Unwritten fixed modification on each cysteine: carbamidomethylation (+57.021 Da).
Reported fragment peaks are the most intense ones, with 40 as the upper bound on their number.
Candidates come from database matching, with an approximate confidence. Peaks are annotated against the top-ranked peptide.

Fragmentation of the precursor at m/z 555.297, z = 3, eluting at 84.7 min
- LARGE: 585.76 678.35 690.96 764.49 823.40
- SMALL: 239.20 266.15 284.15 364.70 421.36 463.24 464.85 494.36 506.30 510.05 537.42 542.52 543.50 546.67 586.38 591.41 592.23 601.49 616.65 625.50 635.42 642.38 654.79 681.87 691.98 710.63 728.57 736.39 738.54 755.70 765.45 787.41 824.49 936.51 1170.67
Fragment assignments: 463.24 = y3+ +MFR(+10.01) | 635.42 = y5+ +GD | 736.39 = y6+ +T | 823.40 = y7+ +S | 936.51 = y8+ +I | 537.42 = y9++ +H | 1170.67 = y10+ +P | 585.76 = y10++ | 642.38 = y11++ +I | 690.96 = y12++ +P | 764.49 = y13++ +F | 284.15 = b2+ +K(+8.01)F | 494.36 = b4+ +PI | 591.41 = b5+ +P | 728.57 = b6+ +H | 364.70 = b6++ | 421.36 = b7++ +I | 464.85 = b8++ +S | 601.49 = b11++ +TGD | 681.87 = y12-H2O++ | 266.15 = b2-H2O+ | 824.49 = y7+ isotope
Top hit: K(+8.01)FPIPHISTGDMFR(+10.01) (prob. 99%)
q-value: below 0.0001 | Protein: Adenylate kinase (adk, P65201) | Protein's organism: Staphylococcus aureus | Precursor neutral mass: 1662.869 Da

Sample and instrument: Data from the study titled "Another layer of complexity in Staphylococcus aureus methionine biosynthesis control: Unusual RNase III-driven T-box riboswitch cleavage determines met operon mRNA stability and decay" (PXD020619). Sample: Staphylococcus aureus subsp. aureus str. Newman. Proteins were subjected to digestion with trypsin. Which fragmentation method? CID. Expect fragment mass errors of up to 0.5 m/z.